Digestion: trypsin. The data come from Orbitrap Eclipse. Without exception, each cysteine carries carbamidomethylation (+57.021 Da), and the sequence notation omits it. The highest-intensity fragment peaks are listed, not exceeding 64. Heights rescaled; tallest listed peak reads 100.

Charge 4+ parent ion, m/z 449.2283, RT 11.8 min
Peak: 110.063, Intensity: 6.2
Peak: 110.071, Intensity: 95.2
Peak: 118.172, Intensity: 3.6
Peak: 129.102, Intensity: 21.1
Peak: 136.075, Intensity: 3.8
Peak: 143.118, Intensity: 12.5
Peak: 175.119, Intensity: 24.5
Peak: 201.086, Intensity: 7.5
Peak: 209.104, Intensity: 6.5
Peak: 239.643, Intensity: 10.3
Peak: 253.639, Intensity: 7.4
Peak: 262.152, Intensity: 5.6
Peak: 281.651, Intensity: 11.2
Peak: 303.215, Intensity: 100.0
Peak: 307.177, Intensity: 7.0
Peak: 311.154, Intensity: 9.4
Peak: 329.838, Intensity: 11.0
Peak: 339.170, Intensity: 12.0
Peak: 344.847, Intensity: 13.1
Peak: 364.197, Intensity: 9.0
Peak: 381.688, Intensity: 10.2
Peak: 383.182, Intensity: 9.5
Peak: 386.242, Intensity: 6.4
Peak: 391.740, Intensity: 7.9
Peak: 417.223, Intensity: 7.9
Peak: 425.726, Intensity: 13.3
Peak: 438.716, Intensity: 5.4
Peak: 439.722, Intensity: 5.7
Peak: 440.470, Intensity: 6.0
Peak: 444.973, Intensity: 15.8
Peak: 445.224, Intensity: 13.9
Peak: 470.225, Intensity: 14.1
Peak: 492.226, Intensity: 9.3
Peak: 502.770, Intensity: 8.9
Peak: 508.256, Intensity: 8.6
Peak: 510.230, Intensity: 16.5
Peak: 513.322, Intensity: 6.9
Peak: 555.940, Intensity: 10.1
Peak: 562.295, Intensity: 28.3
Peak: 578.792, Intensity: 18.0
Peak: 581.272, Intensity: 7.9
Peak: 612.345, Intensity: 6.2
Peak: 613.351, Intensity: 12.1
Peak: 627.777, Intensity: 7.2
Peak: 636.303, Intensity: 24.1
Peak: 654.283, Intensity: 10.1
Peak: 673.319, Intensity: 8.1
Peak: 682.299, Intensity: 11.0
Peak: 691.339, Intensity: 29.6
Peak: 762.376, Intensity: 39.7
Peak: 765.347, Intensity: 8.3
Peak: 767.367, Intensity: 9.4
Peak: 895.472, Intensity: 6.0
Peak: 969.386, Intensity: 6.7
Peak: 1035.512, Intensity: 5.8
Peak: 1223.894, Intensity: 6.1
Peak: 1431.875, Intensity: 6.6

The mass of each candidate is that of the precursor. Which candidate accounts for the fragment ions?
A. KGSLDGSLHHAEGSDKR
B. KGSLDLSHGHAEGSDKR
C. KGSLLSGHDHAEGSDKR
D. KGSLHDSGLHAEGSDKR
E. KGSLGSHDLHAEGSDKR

Best fit: D

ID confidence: almost certain
Marked peaks:
immonium H 110.071
y1+ 175.119
int AE 201.086
int HA 209.104
b5-NH3++ 253.639
b5++ 262.152
y5++ 281.651
y2+ 303.215
b6-NH3++ 311.154
b10+++ 344.847
y7++ 381.688
b8-NH3++ 383.182
b4+ 386.242
b9-NH3++ 439.722
prec-NH3++++ 444.973
prec-NH3++++ iso1 445.224
y13+++ 470.225
b10-NH3++ 508.256
y16+++ 555.940
y5+ 562.295
y11++ 578.792
y12++ 636.303
y6-H2O+ 673.319
y6+ 691.339
y7+ 762.376
b8-NH3+ 765.347
b9+ 895.472